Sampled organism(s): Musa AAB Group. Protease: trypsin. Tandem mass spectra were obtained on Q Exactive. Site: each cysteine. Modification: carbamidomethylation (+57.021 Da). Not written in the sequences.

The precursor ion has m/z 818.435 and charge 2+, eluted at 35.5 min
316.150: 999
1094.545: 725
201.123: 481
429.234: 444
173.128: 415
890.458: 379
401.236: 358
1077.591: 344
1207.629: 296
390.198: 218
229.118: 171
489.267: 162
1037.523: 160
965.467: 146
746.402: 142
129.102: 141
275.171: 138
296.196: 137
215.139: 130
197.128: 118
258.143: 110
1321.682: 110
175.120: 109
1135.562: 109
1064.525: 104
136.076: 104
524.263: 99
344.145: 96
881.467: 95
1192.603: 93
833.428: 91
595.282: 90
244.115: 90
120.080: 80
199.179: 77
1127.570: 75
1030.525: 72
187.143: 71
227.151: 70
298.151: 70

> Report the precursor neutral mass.
Taking the proton mass 1.00728 off the m/z and then multiplying by 2 gives 1634.855 Da.

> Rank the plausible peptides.
TVDIIGFGSGTVVDQK
Probability: 0.99

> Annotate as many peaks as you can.
120.080: immonium F
129.102: y1-H2O
173.128: a2
201.123: b2
229.118: internal-DI
258.143: y2-NH3
275.171: y2
316.150: b3
390.198: y3
401.236: a4
429.234: b4
489.267: y4
746.402: b7
833.428: y8
890.458: b9
1030.525: b11-H2O
1037.523: y10
1094.545: y11
1207.629: y12

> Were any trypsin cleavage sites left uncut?
Zero missed sites.

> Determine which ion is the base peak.
What appears at m/z 316.150 is b3, namely the first 3 residues (TVD), charge 1+.

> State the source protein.
Leucine aminopeptidase 2 (MUK42_12380, A0A9E7GNH9, Musa troglodytarum), residues 251 to 266.